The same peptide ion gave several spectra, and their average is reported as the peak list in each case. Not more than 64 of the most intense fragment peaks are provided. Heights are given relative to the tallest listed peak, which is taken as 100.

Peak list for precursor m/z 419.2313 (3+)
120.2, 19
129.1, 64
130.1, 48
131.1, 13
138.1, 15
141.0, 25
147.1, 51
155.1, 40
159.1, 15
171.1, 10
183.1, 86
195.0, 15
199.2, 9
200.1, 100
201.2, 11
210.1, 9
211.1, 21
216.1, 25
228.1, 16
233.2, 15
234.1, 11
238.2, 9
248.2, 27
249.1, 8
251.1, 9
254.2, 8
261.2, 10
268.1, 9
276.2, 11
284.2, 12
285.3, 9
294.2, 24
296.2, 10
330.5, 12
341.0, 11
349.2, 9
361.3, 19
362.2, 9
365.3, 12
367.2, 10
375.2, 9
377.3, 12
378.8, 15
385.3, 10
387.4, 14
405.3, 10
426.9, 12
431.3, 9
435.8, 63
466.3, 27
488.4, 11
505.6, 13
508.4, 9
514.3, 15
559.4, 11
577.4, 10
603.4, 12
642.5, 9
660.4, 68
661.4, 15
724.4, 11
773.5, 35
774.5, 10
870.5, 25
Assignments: 200.1 a2, 183.1 y3++, 660.4 y6, 129.1 y1-H2O, 435.8 y8++, 147.1 y1, 773.5 y7, 466.3 y4, 870.5 y8, 294.2 y2, 211.1 b2-NH3, 120.2 Imm-F, 228.1 b2, 661.4 y6 isotope, 603.4 y5, 365.3 y3, 276.2 y2-H2O, 774.5 y7 isotope, 268.1 b3-NH3, 210.1 b2-H2O
Proposed peptide: NLGTPLGHTAFK, probability 99%
Mods: none

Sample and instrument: Taxon: Zea mays. Fragmentation technique: HCD. Low-resolution MS/MS; allow 0.5 m/z on fragment masses.